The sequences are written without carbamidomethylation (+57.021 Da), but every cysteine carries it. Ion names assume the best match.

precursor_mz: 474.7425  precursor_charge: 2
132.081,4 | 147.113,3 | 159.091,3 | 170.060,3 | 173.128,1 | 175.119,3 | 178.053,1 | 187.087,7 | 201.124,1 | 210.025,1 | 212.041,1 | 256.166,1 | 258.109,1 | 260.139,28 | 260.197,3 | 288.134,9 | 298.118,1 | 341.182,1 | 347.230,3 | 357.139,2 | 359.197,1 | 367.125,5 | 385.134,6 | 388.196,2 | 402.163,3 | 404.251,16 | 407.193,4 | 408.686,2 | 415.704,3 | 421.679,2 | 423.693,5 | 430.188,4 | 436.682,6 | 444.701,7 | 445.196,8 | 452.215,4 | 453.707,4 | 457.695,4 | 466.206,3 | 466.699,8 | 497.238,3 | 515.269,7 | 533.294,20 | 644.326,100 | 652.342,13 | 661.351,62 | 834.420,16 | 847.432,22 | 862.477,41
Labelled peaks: 147.113 y1, 159.091 imm(W), 173.128 internal SL-CO, 201.124 internal SL, 258.109 internal QE, 260.139 a2, 260.197 y2, 288.134 b2, 347.230 y3, 388.196 a3, 402.163 internal QEGS, 404.251 y4, 415.704 y7-NH3 2+, 533.294 y5, 644.326 y6-NH3, 661.351 y6, 847.432 y7
Interpretation: TWQEGSLK (near certain, 99%)
Mods: none | Theoretical neutral mass: 947.4712 Da | Mass error: -0.8 ppm | Matched intensity: 61% | Backbone bonds with an ion: 7 of 7 | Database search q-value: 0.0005 | Neutral mass: 947.470 Da | Stretches of unproven order: none

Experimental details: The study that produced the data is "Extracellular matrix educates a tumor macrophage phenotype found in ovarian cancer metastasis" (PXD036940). Derived from Homo sapiens. Sample conditions: clinical group: ovarian cancer metastasis; extract: ECM enrichment, urea solubilization, trypsin digest. Digested with trypsin. The measurements were made on Q Exactive.